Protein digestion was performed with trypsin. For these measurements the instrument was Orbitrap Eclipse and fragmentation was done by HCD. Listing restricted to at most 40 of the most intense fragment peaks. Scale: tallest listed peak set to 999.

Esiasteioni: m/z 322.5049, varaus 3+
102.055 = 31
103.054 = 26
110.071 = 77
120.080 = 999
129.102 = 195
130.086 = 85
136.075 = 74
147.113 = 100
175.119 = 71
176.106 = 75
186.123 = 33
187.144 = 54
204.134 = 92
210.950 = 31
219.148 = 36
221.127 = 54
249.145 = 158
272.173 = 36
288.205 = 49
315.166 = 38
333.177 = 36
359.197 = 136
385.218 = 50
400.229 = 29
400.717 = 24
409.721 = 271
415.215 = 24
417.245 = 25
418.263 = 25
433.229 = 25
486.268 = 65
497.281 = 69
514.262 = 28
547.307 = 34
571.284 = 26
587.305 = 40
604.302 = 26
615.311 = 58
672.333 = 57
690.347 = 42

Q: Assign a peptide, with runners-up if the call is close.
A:
  FTLRDEGK (0.99)

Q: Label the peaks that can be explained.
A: 147.113 (y(1) +K) | 204.134 (y(2) +G) | 333.177 (y(3) +E) | 604.302 (y(5) +RD) | 359.197 (y(6)(2+) +L) | 409.721 (y(7)(2+) +T) | 129.102 (y(1)-18) | 130.086 (y(1)-17) | 186.123 (y(2)-18) | 315.166 (y(3)-18) | 400.717 (y(7)-18(2+)) | 221.127 (a(2)) | 385.218 (int. LRD) | 486.268 (int. TLRD) | 514.262 (int. LRDE) | 102.055 (imm. E) | 120.080 (imm. F)

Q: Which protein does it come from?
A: G1 to S phase transition 1 (Gspt1, A0A8C2QF63), residues 611 to 618; the same sequence is also encoded elsewhere (other genes: 2).

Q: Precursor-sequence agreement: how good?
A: Error in ppm: -5.1 (calculated m/z 322.5065).